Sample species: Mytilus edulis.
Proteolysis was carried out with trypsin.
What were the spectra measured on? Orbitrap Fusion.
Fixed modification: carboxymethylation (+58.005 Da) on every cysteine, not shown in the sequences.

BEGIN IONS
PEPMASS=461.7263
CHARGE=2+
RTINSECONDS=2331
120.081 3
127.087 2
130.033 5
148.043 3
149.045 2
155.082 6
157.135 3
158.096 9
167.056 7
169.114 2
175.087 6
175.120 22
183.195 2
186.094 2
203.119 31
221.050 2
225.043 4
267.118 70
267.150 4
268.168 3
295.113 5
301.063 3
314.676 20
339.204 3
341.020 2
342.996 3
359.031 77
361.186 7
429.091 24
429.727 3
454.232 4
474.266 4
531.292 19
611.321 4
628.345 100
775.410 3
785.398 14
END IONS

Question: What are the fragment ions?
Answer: 628.345: y5; 267.118: a2; 175.120: y1; 314.676: y5(2+); 531.292: y4; 295.113: b2; 454.232: int. PEQV; 611.321: y5-17; 429.727: precursor-64(2+); 120.081: Imm-F; 775.410: y6

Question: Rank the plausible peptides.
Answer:
  M[Oxidation]FPEQVR	0.98

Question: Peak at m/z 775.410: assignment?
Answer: m/z 775.410 is assigned as y6, that is, the last 6 residues (FPEQVR), charge 1+.

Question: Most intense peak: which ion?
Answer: Peak at m/z 628.345, assigned y5: the last 5 residues (PEQVR), charge 1+.

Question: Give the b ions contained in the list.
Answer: b2.

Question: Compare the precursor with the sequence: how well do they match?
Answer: Referenced to the computed m/z of 461.7262, the error is +0.2 ppm.